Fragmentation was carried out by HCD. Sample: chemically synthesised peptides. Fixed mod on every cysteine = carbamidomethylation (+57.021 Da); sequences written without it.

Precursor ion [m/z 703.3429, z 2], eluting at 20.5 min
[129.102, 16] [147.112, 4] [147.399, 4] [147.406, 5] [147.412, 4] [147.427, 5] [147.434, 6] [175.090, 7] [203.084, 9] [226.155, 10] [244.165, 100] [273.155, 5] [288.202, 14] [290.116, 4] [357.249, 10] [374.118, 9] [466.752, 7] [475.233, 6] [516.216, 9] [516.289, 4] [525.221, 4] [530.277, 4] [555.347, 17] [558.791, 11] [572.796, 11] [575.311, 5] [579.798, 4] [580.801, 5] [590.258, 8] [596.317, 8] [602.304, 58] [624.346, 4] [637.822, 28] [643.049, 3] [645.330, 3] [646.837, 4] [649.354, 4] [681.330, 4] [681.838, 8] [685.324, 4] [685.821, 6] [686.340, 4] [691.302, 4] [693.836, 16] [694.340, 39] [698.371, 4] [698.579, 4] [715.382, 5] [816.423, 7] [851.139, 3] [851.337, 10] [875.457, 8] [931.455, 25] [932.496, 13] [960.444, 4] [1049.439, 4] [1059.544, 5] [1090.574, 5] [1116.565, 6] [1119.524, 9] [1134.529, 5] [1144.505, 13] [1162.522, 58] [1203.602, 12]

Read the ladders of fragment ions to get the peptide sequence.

The precursor m/z of 703.3429 at charge 2+ translates to a neutral mass of 1404.671 Da.

y ladder (C-terminus first), start = water + proton (19.018):
y1 147.112: +128.094 = K
y2 244.165: +97.053 = P
y3 357.249: +113.084 = L/I
y5 555.347: +198.098 = a mass that would fit P + T
y6 715.382: +160.035 = C(+57.02)
y7 816.423: +101.041 = T
y8 931.455: +115.032 = D
y9 1059.544: +128.089 = K
y10 1116.565: +57.021 = G
y11 1203.602: +87.037 = S
Between the last y ion and the whole peptide (MH+): 202.08 = a mass that would fit A + M, or D + S, or T + T

Take a proton (1.007) as the start and read the b series from the N-terminus:
b2 203.084: +202.077 = a mass that would fit A + M, or D + S, or T + T
b3 290.116: +87.032 = S
b5 475.233: +185.117 = a mass that would fit G + K
b6 590.258: +115.025 = D
b7 691.302: +101.044 = T
b8 851.337: +160.035 = C(+57.02)
b10 1049.439: +198.102 = a mass that would fit P + T
b11 1162.522: +113.083 = L/I
Difference between MH+ less water and the last b ion: 225.15 = a mass that would fit K + P

So far the sequence reads <gap 202.077>SGKDTC<gap 198.102>LPK, with masses in place of the unread parts. Any L could be I.

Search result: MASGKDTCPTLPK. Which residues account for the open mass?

202.077 = MA (calculated 202.078)
198.102 = PT (calculated 198.100)
Peptide mass: 1404.674 Da (calculated).

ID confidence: 0.99
Matched peaks:
244.165,y2
602.304,y11++
1162.522,b11
694.340,parent-H2O++
637.822,y12++
931.455,y8
555.347,y5
129.102,y1-H2O
1144.505,b11-H2O
1203.602,y11
558.791,y10++
226.155,y2-H2O
357.249,y3
851.337,b8
203.084,b2
516.216,b10-H2O++
590.258,b6
816.423,y7
175.090,a2
475.233,b5
1116.565,y10
715.382,y6
1134.529,a11
1059.544,y9
273.155,int SGK
290.116,b3
1049.439,b10
147.112,y1
691.302,b7
525.221,b10++
530.277,y9++